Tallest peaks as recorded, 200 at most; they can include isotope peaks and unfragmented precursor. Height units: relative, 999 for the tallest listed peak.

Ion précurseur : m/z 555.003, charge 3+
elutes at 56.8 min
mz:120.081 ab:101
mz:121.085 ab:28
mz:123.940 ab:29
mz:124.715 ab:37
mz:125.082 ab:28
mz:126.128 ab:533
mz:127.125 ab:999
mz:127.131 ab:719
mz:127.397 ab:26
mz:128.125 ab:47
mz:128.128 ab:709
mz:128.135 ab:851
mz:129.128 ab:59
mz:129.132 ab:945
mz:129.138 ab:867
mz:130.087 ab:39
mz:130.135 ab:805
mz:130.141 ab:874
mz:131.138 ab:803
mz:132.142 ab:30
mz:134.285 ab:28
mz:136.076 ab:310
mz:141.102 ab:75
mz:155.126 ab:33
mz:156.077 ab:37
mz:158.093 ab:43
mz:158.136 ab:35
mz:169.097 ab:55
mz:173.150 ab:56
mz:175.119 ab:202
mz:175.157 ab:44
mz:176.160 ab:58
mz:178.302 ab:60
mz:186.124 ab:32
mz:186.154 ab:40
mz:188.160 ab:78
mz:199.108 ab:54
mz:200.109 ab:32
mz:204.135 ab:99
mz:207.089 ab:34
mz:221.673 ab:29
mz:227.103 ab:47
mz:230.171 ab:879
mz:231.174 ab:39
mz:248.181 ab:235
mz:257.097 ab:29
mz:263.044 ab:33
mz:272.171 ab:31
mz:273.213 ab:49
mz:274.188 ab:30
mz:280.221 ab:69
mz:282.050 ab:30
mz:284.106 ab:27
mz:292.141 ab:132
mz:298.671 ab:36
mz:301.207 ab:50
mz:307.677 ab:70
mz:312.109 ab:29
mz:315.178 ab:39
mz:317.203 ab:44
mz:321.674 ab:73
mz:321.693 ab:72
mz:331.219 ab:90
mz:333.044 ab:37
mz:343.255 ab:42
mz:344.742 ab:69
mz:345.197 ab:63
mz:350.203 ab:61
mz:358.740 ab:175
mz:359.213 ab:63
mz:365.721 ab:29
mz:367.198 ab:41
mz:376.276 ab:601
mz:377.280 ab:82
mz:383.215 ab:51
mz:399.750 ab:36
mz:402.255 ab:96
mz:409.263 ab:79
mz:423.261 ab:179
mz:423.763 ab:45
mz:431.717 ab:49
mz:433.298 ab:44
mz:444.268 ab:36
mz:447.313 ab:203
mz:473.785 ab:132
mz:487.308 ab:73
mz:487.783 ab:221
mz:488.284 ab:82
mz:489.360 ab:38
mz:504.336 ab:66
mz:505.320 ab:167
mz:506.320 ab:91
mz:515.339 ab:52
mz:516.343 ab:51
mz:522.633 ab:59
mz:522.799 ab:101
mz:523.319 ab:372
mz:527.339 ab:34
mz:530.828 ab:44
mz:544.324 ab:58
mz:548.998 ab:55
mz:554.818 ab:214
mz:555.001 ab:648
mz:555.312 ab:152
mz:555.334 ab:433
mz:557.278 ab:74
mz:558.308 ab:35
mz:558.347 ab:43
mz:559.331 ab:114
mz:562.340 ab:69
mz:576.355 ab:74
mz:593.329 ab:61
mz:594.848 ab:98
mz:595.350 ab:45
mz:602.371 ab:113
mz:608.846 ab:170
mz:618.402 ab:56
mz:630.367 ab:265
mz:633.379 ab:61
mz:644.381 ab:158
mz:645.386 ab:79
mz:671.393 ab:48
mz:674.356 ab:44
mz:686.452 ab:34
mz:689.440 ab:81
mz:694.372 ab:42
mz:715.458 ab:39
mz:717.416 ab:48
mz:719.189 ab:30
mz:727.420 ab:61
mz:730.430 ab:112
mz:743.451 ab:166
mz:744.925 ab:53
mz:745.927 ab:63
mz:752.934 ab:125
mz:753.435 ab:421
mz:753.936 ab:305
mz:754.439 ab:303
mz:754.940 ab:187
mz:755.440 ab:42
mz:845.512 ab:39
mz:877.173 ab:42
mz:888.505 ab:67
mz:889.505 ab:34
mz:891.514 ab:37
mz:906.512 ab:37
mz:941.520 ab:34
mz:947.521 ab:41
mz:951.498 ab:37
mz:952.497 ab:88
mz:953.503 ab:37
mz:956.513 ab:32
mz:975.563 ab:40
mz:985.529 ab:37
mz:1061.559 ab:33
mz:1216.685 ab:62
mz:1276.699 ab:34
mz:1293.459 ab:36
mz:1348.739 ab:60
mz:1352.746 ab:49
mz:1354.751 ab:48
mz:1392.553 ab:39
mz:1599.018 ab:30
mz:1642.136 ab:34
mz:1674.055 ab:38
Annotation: reporter = 126.128, reporter = 127.125, reporter = 127.131, reporter = 128.125, reporter = 128.128, reporter = 128.135, reporter = 129.128, reporter = 129.132, reporter = 129.138, reporter = 130.135, reporter = 130.141, reporter = 131.138, reporter isotope = 132.142, whole tag = 230.171, whole tag isotope = 231.174, b2++ = 358.740, y1 = 376.276, y1 isotope = 377.280, b3++ = 423.261, b3++ isotope = 423.763, y2 = 447.313, b4++ = 487.783, b4++ isotope = 488.284, b5++ = 544.324, precursor-H2O+++ = 548.998, precursor+++ = 555.001, precursor+++ isotope = 555.334, y3-H2O = 558.347, y3-NH3 = 559.331, y3 = 576.355, b6++ = 608.846, y4 = 689.440, b3 = 845.512, y6 = 947.521, b6 = 1216.685
Best hit: (tmt)-K(tmt)EEELEAK(tmt)
Match probability: 99%
Lower-ranked matches: none found
Formula: C65[13C]12H130N13[15N]3O23
Cleavages seen: 6 of 7
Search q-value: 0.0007
Protein match: Actin-associated protein FAM107A (Fam107a, Q78TU8)
Position in protein: 83-90

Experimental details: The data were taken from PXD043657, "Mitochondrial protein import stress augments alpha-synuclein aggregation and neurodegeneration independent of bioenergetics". In terms of species, the sample is from Mus musculus. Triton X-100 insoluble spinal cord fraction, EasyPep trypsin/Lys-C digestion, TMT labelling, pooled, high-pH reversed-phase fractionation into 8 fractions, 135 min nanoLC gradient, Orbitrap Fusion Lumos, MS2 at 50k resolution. The sample: material: spinal cord, Triton X-100 insoluble fraction; extract: 0.5% Triton X-100 insoluble fraction. The enzyme used for digestion was trypsin. The peptides were measured on Orbitrap Fusion Lumos.